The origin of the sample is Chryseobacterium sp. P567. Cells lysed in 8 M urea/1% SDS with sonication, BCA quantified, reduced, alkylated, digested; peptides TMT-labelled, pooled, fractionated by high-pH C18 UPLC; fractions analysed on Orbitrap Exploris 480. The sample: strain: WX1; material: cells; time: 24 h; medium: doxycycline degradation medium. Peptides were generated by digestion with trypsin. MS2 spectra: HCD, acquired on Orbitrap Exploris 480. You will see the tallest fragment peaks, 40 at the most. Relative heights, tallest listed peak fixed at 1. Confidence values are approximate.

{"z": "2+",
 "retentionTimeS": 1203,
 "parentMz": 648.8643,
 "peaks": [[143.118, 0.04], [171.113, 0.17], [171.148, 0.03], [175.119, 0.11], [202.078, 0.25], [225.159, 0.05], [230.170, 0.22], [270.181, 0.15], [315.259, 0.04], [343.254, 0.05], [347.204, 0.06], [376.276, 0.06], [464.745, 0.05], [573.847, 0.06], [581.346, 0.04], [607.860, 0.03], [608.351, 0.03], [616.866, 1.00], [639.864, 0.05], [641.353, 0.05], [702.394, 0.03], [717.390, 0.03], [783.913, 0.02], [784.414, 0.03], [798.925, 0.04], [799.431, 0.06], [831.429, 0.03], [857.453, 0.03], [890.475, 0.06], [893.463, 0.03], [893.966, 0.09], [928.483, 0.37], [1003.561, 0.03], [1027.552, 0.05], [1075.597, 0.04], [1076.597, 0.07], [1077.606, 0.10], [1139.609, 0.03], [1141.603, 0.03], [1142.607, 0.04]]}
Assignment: VAVVPNNSEVIR - very high
Mods: none | Molecular formula: C56H97N17O18 | Monoisotopic mass: 1295.7197 Da | Error: -4.4 ppm | Matched intensity: 28% | Bonds covered: 6 of 11 | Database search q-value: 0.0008 | Observed mass: 1295.714 Da | Order not fixed by the main ion series: V1-A2, N7-I11
Identified fragments:
ion	m/z
a2	143.12
b2	171.11
y1	175.12
b3	270.18
y8(2+)	464.75
parent-H2O(2+)	639.86
y6	717.39
y7	831.43
y8	928.48
y9	1027.55